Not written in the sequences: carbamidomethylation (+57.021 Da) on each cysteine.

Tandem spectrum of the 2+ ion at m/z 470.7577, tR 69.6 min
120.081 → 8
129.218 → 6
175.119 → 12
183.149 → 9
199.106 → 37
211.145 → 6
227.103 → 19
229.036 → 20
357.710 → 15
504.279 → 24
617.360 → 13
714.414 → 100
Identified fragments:
* 714.414 = y6
* 199.106 = a2
* 504.279 = y4
* 227.103 = b2
* 357.710 = y6^2
* 617.360 = y5
* 175.119 = y1
* 183.149 = int PL-CO
* 211.145 = int PL
Call: PEPLLTDR
Match confidence: 99%
Runners-up: none found
Explained intensity: 87% | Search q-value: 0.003 | Measured neutral mass: 939.501 Da | Order not shown by the fragments: P1-E2, L5-D7

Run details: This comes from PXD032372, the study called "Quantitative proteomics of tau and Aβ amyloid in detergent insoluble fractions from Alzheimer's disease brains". In terms of species, the sample is from Homo sapiens. The sample: material: frontal cortex; clinical group: Alzheimer's disease. The proteins underwent trypsin digestion. Acquisition details: instrument Orbitrap Eclipse, fragmentation HCD.